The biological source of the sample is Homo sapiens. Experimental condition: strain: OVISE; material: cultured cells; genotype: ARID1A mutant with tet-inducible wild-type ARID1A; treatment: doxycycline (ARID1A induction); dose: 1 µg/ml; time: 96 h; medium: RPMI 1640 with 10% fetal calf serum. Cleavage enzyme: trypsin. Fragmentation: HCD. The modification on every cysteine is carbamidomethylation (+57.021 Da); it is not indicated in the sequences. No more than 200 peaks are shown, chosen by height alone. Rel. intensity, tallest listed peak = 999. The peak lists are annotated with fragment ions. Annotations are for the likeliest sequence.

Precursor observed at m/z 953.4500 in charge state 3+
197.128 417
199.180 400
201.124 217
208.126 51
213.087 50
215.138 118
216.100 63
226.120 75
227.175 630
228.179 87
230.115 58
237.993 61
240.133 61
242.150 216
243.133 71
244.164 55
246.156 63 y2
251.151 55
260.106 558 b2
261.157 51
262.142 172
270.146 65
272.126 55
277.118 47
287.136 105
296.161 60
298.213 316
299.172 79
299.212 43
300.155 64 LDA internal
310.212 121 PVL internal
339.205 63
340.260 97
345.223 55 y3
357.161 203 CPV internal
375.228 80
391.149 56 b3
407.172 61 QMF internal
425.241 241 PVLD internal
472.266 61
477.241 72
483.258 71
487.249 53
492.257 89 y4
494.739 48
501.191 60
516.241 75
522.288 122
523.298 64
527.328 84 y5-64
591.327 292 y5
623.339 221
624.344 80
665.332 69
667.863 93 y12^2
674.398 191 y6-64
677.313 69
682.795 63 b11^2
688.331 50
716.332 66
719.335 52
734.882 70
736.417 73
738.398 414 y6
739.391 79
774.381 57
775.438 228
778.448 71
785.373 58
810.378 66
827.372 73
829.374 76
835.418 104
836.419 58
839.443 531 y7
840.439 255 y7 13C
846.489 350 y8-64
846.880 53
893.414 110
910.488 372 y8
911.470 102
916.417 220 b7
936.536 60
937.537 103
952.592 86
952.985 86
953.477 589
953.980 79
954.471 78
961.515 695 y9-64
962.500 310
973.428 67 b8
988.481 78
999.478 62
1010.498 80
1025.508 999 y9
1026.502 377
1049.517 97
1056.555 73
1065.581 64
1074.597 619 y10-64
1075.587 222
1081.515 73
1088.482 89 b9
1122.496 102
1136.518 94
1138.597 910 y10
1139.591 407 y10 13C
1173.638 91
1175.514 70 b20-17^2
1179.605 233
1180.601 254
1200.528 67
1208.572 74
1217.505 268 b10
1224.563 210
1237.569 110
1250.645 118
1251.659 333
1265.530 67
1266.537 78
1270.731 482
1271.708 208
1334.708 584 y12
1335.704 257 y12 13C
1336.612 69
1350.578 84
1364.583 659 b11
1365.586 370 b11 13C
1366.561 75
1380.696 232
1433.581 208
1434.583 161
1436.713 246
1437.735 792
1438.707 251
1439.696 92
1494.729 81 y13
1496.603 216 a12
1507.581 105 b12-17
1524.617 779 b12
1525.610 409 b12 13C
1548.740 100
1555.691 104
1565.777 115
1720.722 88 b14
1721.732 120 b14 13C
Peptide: MQMFQLHGDEFCPVLDATFVM[Oxidation]VAR
Conf.: firm
Modified residues: oxidation on M21; Calculated monoisotopic mass: 2857.3060 Da; Matched intensity: 47%; Bonds covered: 17 of 23; From protein: Acyl-coenzyme A thioesterase 9, mitochondrial (ACOT9, Q9Y305); Position in protein: 183-206; Measured neutral mass: 2857.328 Da; Order taken from the database: M1-Q2, F4-H7, P13-V14, A23-R24